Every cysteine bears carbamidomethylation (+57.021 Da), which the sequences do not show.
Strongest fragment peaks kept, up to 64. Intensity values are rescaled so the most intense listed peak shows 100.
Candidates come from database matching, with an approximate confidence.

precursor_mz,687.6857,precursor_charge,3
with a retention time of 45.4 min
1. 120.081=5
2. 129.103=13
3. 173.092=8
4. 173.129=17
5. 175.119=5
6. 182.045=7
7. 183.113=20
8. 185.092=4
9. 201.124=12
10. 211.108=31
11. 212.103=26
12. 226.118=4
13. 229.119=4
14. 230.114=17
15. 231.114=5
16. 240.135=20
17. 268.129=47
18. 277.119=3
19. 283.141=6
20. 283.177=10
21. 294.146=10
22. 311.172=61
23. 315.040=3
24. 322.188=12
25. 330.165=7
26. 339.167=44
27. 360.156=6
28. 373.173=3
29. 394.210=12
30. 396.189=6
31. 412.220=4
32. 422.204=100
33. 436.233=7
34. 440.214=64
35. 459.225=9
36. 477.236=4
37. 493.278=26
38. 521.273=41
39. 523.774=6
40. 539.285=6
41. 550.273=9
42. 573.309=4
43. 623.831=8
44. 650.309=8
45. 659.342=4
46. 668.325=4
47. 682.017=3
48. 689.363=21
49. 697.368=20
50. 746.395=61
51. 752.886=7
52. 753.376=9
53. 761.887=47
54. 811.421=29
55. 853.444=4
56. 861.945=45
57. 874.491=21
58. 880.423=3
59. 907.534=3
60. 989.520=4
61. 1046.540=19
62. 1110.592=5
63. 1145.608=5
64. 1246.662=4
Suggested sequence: (pyro)-QVGATVEFTVGDKPVNNFR (confidence 99%)
Elemental formula: C92H141N25O29 | Calculated mass: 2060.0327 Da | Precursor mass error: +1.2 ppm | From protein: Protein unc-119 homolog A (UNC119, Q13432) | Taxon: Homo sapiens
Labelled peaks: 422.20 b5-H2O | 440.21 b5 | 311.17 a4 | 746.40 y6 | 268.13 b3 | 761.89 y13++ | 861.95 y15++ | 339.17 b4 | 521.27 b6-H2O | 211.11 b2 | 811.42 y14++ | 212.10 internal GAT-H2O | 874.49 y7 | 240.14 a3 | 697.37 y12++ | 183.11 a2 | 1046.54 y9 | 173.13 internal TV-CO | 230.11 internal GAT | 201.12 internal TV | 322.19 y2 | 753.38 y13-NH3++ | 550.27 y4 | 650.31 b7-H2O | 623.83 y11++ | 173.09 internal AT | 752.89 y13-H2O++ | 330.17 internal TVE | 436.23 y3 | 523.77 y9++ | 539.29 b6 | 175.12 y1 | 1145.61 y10 | 120.08 imm. F | 477.24 internal TVEF | 668.33 b7 | 989.52 y8 | 229.12 internal VE | 573.31 y10++ | 1246.66 y11 | 412.22 a5 | 682.02 prec-NH3+++ | 277.12 internal EF | 373.17 internal TVGD

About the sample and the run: The analysed material came from Homo sapiens. Proteolytic enzyme: trypsin. Note that fragmentation was by HCD.